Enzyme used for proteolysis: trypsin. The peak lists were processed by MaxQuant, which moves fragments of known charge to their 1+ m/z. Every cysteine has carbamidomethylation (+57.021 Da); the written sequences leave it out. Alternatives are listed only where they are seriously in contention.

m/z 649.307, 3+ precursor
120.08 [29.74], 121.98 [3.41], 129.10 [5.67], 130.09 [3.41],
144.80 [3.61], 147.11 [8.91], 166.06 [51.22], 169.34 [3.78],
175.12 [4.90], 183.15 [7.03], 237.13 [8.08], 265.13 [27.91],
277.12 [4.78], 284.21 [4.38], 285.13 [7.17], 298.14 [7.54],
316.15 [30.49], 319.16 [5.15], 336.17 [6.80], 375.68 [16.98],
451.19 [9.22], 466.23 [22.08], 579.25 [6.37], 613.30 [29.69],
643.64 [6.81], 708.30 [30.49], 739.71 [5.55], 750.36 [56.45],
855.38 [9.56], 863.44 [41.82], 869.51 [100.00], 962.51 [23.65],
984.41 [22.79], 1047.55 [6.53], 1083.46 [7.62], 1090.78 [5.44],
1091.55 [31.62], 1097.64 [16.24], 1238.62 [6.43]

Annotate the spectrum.
immonium F 120.08
y(1)-H2O 129.10
y(1)-NH3 130.09
y(1) 147.11
b(1) 166.06
a(2) 237.13
b(2) 265.13
int(EF) 277.12
int(HF) 285.13
y(3) 319.16
b(3) 336.17
y(6)^2 375.68
b(4) 451.19
y(4) 466.23
b(5) 579.25
y(5) 613.30
parent-NH3^3 643.64
b(6) 708.30
y(6) 750.36
y(7) 863.44
y(8) 962.51
b(8) 984.41
b(9) 1083.46
y(9) 1091.55
y(10) 1238.62

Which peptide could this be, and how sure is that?
[Formyl]-HVADQEFEVIHFFGDK (0.90)

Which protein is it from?
Phosphomannomutase (LOC113508098, A0A7E5X131, Trichoplusia ni), residues 197 to 212.

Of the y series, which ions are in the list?
y1, y3, y4, y5, y6, y7, y8, y9 and y10.

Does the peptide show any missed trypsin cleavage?
No, none.